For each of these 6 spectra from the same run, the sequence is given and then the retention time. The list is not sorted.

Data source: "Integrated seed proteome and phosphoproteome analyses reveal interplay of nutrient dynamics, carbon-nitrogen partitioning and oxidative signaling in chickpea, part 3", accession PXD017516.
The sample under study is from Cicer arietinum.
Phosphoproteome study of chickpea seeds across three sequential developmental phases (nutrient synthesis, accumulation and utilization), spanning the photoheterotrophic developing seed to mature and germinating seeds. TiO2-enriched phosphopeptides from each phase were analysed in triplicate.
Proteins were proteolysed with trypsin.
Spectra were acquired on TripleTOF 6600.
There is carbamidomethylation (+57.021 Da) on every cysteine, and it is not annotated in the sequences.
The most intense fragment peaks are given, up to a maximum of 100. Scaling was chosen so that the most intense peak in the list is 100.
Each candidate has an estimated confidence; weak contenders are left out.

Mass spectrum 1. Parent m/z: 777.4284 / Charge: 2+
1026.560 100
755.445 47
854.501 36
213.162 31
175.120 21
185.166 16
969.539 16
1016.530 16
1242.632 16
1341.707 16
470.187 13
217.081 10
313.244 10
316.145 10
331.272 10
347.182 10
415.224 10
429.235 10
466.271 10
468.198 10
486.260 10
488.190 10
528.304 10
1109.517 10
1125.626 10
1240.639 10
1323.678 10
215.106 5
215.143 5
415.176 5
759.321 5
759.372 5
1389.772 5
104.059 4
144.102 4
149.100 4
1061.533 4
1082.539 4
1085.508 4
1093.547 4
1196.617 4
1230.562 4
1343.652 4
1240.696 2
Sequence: VLTDVGDVPIQEIR (99%)
Peaks accounted for:
1026.560,y9
755.445,y6
213.162,b2
175.120,y1
185.166,a2
969.539,y8
1341.707,y12
217.081,TD internal
429.235,b4
528.304,b5
1125.626,y10
1323.678,y12-H2O
Elution time: 30.3 minutes

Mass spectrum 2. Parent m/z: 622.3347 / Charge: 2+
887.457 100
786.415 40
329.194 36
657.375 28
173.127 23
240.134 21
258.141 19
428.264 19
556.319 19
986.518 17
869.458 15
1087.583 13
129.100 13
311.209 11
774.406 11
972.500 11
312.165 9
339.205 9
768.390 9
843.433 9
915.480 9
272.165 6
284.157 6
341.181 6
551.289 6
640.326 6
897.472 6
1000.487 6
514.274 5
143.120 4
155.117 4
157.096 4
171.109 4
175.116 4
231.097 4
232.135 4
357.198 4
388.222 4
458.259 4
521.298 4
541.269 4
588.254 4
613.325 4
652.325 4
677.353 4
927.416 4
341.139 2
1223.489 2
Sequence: GVTVTETQVPGR (99%)
Peaks accounted for:
887.457,y8
786.415,y7
329.194,y3
657.375,y6
240.134,b3-H2O
258.141,b3
428.264,y4
556.319,y5
986.518,y9
869.458,y8-H2O
1087.583,y10
129.100,a2
312.165,y3-NH3
339.205,b4-H2O
768.390,y7-H2O
915.480,b9
897.472,b9-H2O
157.096,b2
175.116,y1
231.097,TE internal
458.259,b5
613.325,precursor-H2O++
Elution time: 20.7 minutes

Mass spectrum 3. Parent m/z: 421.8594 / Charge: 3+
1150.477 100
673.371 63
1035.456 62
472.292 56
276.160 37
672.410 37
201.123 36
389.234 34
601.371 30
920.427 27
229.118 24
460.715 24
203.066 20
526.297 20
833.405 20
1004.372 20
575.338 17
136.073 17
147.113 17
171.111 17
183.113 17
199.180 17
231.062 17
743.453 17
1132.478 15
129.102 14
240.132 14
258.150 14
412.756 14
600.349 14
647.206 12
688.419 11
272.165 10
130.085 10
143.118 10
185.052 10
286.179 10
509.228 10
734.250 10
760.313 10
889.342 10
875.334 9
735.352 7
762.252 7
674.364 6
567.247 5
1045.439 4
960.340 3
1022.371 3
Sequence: LDDSCFHIEK (99%)
Peaks accounted for:
1150.477,y9
673.371,y5
1035.456,y8
276.160,y2
201.123,a2
389.234,y3
920.427,y7
229.118,b2
460.715,y7++
203.066,DS internal
526.297,y4
833.405,y6
147.113,y1
231.062,DD internal
1132.478,y9-H2O
129.102,y1-H2O
258.150,y2-H2O
130.085,y1-NH3
509.228,y8-H2O++
875.334,b7
Elution time: 22.9 minutes

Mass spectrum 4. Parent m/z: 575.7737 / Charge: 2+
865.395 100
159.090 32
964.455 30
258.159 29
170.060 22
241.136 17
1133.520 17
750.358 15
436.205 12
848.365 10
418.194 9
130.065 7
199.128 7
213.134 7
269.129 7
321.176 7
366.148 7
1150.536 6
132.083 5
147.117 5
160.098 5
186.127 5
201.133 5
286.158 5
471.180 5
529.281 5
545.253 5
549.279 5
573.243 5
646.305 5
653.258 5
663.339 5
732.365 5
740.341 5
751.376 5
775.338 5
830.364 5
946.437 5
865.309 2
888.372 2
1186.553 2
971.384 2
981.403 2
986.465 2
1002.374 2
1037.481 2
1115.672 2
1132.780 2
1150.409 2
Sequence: WVDSNIDSSK (99%)
Peaks accounted for:
865.395,y8
159.090,immonium W
964.455,y9
258.159,a2
750.358,y7
436.205,y4
848.365,y8-NH3
418.194,y4-H2O
321.176,y3
1150.536,precursor
286.158,b2
549.279,y5
646.305,y6-NH3
663.339,y6
732.365,y7-H2O
830.364,b7
946.437,y9-H2O
Elution time: 20.7 minutes

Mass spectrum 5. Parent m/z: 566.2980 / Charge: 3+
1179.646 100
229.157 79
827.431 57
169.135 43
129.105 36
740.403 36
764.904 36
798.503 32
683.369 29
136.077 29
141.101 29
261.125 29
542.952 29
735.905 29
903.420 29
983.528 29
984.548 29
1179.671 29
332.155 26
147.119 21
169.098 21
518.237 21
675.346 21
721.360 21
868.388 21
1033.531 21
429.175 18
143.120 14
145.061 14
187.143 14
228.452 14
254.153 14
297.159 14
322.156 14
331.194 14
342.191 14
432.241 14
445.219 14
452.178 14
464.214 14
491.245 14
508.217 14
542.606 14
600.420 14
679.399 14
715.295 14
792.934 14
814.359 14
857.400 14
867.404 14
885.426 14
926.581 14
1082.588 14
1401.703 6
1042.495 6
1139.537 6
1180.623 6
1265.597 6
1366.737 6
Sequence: APYWPVGVSGDRPPAK (99%)
Peaks accounted for:
1179.646,y12
827.431,y8
740.403,y7
764.904,y14++
683.369,y13++
136.077,immonium Y
141.101,a2
983.528,y10
332.155,b3
169.098,b2
518.237,b4
342.191,y6++
1082.588,y11
Elution time: 25.8 minutes

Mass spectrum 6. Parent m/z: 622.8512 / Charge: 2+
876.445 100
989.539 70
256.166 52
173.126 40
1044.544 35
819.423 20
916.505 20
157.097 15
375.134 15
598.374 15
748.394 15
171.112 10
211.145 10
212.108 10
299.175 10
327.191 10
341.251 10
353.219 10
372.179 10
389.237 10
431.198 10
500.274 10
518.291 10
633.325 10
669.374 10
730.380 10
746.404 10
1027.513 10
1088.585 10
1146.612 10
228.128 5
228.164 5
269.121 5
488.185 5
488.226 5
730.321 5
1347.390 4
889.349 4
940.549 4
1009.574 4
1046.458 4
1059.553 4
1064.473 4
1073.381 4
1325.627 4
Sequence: VGVIGAMDIIEK (99%)
Peaks accounted for:
876.445,y8
989.539,y9
256.166,b3
819.423,y7
157.097,b2
375.134,GAMD internal
748.394,y6
171.112,IG internal
389.237,y3
431.198,AMDI internal
730.380,y6-H2O
1088.585,y10
Elution time: 32.3 minutes